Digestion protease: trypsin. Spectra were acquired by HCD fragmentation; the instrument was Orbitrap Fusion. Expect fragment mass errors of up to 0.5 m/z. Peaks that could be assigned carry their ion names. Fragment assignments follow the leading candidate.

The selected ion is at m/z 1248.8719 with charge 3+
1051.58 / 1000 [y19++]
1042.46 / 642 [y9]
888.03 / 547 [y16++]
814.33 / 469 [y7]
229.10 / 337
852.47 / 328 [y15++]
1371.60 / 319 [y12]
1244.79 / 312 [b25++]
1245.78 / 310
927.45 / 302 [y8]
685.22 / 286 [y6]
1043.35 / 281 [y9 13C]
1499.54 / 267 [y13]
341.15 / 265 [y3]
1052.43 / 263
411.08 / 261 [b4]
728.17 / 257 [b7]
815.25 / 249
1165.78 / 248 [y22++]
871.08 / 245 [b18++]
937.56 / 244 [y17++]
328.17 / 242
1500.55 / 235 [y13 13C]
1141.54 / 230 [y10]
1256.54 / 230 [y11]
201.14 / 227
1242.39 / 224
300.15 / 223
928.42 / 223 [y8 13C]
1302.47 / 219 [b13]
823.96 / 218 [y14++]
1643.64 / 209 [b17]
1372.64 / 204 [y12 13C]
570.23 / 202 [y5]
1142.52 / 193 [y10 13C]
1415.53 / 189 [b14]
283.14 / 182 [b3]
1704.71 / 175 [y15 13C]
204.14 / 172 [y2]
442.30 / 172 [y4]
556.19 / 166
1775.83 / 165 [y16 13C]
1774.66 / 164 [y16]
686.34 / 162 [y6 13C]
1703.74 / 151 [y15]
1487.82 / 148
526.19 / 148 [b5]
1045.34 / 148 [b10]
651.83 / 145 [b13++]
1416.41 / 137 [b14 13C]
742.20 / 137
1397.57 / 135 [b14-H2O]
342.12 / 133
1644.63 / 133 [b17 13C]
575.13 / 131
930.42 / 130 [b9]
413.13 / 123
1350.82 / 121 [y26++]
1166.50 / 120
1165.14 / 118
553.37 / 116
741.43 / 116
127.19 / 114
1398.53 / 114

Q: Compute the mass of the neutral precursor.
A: M = (m/z − 1.00728) × 3 = 3743.594 Da.

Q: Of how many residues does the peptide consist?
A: The peptide has 36 residues.

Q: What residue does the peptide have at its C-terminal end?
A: It is lysine (K).

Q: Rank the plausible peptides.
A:
#1 GPQQDSDSDDGEALGGNPMVAGFQDDVDIEDQTHGK: confident, 99%

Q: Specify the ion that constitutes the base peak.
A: What appears at m/z 1051.58 is y19++, namely the last 19 residues (PMVAGFQDDVDIEDQTHGK), charge 2+.

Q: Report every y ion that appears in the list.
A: y2, y3, y4, y5, y6, y7, y8, y9, y10, y11, y12, y13, y14, y15, y16, y17, y19, y22 and y26.

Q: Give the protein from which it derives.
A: Rab-like protein 6 (Rabl6, Q5U3K5), residues 431 to 466.